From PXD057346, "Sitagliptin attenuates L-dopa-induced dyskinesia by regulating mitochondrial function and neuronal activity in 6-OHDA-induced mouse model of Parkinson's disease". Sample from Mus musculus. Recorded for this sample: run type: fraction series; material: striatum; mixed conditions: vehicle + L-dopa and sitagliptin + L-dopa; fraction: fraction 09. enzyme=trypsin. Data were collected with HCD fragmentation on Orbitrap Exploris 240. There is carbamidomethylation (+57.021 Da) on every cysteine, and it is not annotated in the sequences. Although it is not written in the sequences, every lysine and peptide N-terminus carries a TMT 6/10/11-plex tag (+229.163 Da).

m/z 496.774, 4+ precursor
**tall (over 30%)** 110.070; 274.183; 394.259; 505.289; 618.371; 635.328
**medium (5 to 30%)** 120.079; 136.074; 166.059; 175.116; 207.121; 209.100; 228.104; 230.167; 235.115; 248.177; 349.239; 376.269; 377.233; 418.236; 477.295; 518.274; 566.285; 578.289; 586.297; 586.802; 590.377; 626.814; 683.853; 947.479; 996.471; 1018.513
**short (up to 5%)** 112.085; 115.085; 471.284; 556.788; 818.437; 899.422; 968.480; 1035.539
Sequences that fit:
* FQIPPHAELRYEVR | 99%
Chemical formula: C89[13C]4H143N24[15N]O23 | Theoretical neutral mass: 1983.0893 Da | Cleavages seen: 10 of 13 | Protein match: Peptidyl-prolyl cis-trans isomerase FKBP4 (Fkbp4, P30416) | Protein positions: 235-248 | Neutral mass: 1983.067 Da | Order taken from the database: A7-E8, L9-R10, Y11-E12
Peak labels: 110.070 (imm(H)), 112.085 (imm(R-NH3)), 120.079 (imm(F)), 136.074 (imm(Y)), 175.116 (y1), 207.121 (internal PH-CO), 209.100 (internal HA), 230.167 (intact tag), 235.115 (internal PH), 274.183 (y2), 349.239 (a1), 377.233 (b1), 418.236 (y6(2+)), 477.295 (a2), 505.289 (b2), 518.274 (y8(2+)), 566.285 (y4), 578.289 (y9-NH3(2+)), 586.802 (y9(2+)), 590.377 (a3), 618.371 (b3), 626.814 (y10-NH3(2+)), 635.328 (y10(2+)), 683.853 (y11(2+)), 818.437 (y6-NH3), 947.479 (y7-NH3), 1018.513 (y8-NH3), 1035.539 (y8)